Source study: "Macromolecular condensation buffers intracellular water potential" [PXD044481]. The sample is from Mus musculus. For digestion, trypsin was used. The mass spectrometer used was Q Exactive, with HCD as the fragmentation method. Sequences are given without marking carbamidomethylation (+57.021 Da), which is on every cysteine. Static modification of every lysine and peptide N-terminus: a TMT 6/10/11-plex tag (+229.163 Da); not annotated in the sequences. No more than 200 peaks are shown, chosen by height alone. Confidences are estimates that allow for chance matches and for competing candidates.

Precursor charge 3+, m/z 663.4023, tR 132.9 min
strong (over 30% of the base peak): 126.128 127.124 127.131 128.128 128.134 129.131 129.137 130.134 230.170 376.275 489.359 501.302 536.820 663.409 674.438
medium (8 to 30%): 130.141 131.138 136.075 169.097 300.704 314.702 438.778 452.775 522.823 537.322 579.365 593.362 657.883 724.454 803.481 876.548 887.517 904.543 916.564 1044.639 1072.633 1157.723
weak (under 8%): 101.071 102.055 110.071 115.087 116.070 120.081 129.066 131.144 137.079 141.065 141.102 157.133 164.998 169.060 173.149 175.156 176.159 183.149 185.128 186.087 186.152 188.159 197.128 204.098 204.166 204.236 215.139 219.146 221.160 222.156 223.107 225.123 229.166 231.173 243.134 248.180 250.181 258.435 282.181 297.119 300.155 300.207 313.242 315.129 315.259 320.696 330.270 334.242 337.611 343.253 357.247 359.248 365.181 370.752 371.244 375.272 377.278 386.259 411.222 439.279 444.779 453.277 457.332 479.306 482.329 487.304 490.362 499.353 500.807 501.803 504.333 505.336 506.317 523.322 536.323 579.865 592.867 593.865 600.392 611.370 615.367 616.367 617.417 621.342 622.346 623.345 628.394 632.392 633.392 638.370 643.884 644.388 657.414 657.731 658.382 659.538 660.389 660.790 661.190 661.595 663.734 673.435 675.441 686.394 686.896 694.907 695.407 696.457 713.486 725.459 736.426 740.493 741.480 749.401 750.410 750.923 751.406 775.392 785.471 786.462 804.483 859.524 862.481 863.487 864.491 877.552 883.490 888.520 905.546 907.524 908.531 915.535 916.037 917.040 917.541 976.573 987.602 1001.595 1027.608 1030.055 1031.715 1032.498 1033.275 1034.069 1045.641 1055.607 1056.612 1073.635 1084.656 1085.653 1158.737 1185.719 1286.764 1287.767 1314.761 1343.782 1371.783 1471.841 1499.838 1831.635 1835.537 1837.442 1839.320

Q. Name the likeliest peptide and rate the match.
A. LRELYPALEGQLK, probability 99%

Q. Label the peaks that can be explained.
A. 101.071 immonium Q | 102.055 immonium E | 126.128 reporter | 127.124 reporter | 127.131 reporter | 128.128 reporter | 128.134 reporter | 129.131 reporter | 129.137 reporter | 130.134 reporter | 130.141 reporter | 131.138 reporter | 131.144 reporter | 136.075 immonium Y | 137.079 immonium Y 13C | 141.102 internal PA-CO | 157.133 internal AL-CO | 169.097 internal PA | 185.128 internal AL | 186.087 internal GQ | 215.139 internal EL-CO | 225.123 internal EL-H2O | 230.170 tag ion | 231.173 tag ion 13C | 243.134 internal EL | 250.181 b2++ | 282.181 internal PAL | 297.119 internal EGQ-H2O | 300.155 internal LEG | 314.702 b3++ | 315.129 internal EGQ | 315.259 a1+ | 343.253 b1+ | 359.248 y1-NH3+ | 371.244 b4++ | 376.275 y1+ | 377.278 y1+ 13C | 411.222 internal PALE | 452.775 b5++ | 453.277 b5++ 13C | 482.329 b2-NH3+ | 489.359 y2+ | 490.362 y2+ 13C | 499.353 b2+ | 501.302 b6++ | 501.803 b6++ 13C | 536.820 b7++ | 537.322 b7++ 13C | 593.362 b8++ | 593.865 b8++ 13C | 611.370 b3-NH3+ | 617.417 y3+ | 628.394 b3+ | 657.414 y4-NH3+ | 657.731 prec-NH3+++ | 657.883 b9++ | 658.382 b9++ 13C | 674.438 y4+ | 675.441 y4+ 13C | 686.394 b10++ | 686.896 b10++ 13C | 713.486 a4+ | 724.454 b4-NH3+ | 725.459 b4-NH3+ 13C | 736.426 y11-H2O++ | 741.480 b4+ | 785.471 y5-H2O+ | 803.481 y5+ | 804.483 y5+ 13C | 876.548 a5+ | 877.552 a5+ 13C | 887.517 b5-NH3+ | 888.520 b5-NH3+ 13C | 904.543 b5+ | 905.546 b5+ 13C | 916.564 y6+ | 987.602 y7+ | 1001.595 b6+ | 1044.639 a7+ | 1045.641 a7+ 13C | 1055.607 b7-NH3+ | 1056.612 b7-NH3+ 13C | 1072.633 b7+ | 1073.635 b7+ 13C | 1084.656 y8+ | 1085.653 y8+ 13C | 1157.723 a8+ | 1185.719 b8+ | 1286.764 a9+ | 1287.767 a9+ 13C | 1314.761 b9+ | 1343.782 y10-NH3+ | 1371.783 b10+ | 1471.841 y11-H2O+ | 1499.838 b11+

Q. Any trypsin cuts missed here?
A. It contains 1, located after R2.

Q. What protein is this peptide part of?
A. UDP-glucose:glycoprotein glucosyltransferase 1 (Uggt1, Q6P5E4), residues 290 to 302.

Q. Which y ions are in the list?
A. y1, y2, y3, y4, y5, y6, y7 and y8.

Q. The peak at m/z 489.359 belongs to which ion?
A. Ion y2+ is the peak at m/z 489.359: the last 2 residues (LK), charge 1+.